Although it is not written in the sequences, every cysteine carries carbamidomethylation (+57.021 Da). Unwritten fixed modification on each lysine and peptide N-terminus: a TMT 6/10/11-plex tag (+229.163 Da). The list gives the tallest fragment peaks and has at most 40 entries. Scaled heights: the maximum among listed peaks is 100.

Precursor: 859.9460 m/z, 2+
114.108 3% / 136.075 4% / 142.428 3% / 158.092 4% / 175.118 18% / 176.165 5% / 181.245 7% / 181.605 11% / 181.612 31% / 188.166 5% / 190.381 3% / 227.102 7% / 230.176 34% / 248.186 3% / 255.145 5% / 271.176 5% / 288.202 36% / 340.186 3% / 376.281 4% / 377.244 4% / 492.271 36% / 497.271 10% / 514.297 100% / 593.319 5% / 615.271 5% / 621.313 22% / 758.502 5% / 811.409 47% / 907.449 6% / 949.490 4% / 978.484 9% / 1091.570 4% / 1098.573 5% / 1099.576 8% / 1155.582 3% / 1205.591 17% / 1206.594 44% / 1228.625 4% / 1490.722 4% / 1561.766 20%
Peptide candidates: {"FDEPTSALDPELR": "confident, 99%"}
Modified residues: only the fixed ones
Chemical formula: C73[13C]4H120N17[15N]O26
Precursor mass error: +2.8 ppm
Matched intensity: 49%
Cleavages seen: 6 of 12
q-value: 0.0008
Source protein: Glutamine transport ATP-binding protein GlnQ (glnQ, P10346)
Protein positions: 160-172
Order not shown by the fragments: P4-D9, P10-E11
Identified fragments:
114.108 3% (?) / 136.075 4% (?) / 142.428 3% (?) / 158.092 4% (y1-NH3+) / 175.118 18% (y1+) / 176.165 5% (?) / 181.245 7% (?) / 181.605 11% (?) / 181.612 31% (?) / 188.166 5% (?) / 190.381 3% (?) / 227.102 7% (int. EP) / 230.176 34% (?) / 248.186 3% (?) / 255.145 5% (?) / 271.176 5% (y2-NH3+) / 288.202 36% (y2+) / 340.186 3% (int. PEL) / 376.281 4% (?) / 377.244 4% (b1+) / 492.271 36% (b2+) / 497.271 10% (y4-NH3+) / 514.297 100% (y4+) / 593.319 5% (a3+) / 615.271 5% (?) / 621.313 22% (b3+) / 758.502 5% (?) / 811.409 47% (?) / 907.449 6% (?) / 949.490 4% (?) / 978.484 9% (?) / 1091.570 4% (?) / 1098.573 5% (y10+) / 1099.576 8% (?) / 1155.582 3% (?) / 1205.591 17% (b9+) / 1206.594 44% (?) / 1228.625 4% (?) / 1490.722 4% (?) / 1561.766 20% (?)

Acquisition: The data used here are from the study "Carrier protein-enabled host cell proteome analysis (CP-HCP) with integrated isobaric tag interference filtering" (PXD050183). The specimen is from Escherichia coli. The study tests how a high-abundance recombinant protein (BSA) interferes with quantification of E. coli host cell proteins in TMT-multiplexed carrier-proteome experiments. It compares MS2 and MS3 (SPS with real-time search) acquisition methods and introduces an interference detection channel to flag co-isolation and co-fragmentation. Sample details: strain: DH5-alpha; material: cell lysate digest; medium: LB broth. Digestion of the proteins employed trypsin. The measurements used Orbitrap Fusion as the mass spectrometer and HCD for fragmentation.